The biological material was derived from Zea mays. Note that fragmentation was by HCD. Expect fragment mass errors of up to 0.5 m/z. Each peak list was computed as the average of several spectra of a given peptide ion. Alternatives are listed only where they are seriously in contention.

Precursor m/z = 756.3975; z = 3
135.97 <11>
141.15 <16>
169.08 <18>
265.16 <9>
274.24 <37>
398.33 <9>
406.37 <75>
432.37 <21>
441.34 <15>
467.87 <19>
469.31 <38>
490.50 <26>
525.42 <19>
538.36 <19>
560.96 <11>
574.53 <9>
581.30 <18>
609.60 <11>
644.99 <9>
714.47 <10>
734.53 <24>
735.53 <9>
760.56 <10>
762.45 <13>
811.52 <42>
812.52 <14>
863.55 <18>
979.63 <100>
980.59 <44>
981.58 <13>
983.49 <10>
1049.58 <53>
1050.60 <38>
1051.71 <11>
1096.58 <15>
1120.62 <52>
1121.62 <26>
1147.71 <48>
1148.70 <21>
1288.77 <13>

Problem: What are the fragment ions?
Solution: 274.24 is y2 +VR; 714.47 is y6; 811.52 is y7 +P; 406.37 is y7^2; 979.63 is y9 +PA; 490.50 is y9^2; 1050.60 is y10 +A; 1147.71 is y11 +P; 574.53 is y11^2; 135.97 is b2^2 +RL; 398.33 is b3 +Q; 469.31 is b4 +A; 734.53 is b7 +PPA; 863.55 is b8 +E; 432.37 is b8^2; 467.87 is b9^2 +A; 1049.58 is b10 +D; 525.42 is b10^2; 1120.62 is b11 +A; 560.96 is b11^2; 609.60 is b12^2 +P; 1288.77 is b13 +A; 644.99 is b13^2; 441.34 is a4; 538.36 is a5; 735.53 is b7+i; 812.52 is y7+i; 980.59 is y9+i; 1051.71 is y10+i; 1121.62 is b11+i; 1148.70 is y11+i

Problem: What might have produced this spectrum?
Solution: RLQAPPAEADAPAPAPPVEDVR [high]